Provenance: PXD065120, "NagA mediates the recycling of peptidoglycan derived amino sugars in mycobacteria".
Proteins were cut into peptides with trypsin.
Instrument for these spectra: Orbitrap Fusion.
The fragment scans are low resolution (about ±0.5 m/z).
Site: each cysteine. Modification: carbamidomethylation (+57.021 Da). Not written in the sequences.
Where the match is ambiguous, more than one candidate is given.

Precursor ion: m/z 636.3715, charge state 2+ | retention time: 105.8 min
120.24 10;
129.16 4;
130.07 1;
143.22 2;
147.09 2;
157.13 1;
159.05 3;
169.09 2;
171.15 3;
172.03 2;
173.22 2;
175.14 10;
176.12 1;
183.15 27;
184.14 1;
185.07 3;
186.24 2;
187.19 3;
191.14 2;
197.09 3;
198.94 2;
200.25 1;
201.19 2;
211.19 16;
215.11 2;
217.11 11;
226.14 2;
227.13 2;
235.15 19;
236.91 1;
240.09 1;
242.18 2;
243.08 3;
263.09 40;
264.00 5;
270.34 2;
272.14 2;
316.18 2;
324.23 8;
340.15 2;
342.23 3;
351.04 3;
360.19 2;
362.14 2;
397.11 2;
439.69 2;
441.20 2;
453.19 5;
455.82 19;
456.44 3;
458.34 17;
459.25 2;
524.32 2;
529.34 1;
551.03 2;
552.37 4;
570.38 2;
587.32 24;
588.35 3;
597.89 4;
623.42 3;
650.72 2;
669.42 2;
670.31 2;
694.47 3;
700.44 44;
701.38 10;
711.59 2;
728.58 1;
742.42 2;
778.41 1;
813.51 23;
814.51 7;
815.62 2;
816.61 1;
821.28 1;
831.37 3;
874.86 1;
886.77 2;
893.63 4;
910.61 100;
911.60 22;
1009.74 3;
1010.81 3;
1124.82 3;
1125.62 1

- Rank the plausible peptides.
  FDVPLLEVALR 0.99

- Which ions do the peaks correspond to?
  175.14 = y1, 235.15 = a2, 263.09 = b2, 342.23 = y3-NH3, 362.14 = b3, 441.20 = b4-H2O, 455.82 = y8++, 458.34 = y4, 459.25 = b4, 587.32 = y5, 588.35 = y5 M+1, 700.44 = y6, 701.38 = y6 M+1, 813.51 = y7, 893.63 = y8-NH3, 910.61 = y8, 911.60 = y8 M+1, 1009.74 = y9, 1010.81 = y9 M+1, 1124.82 = y10

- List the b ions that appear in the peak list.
  b2, b3 and b4.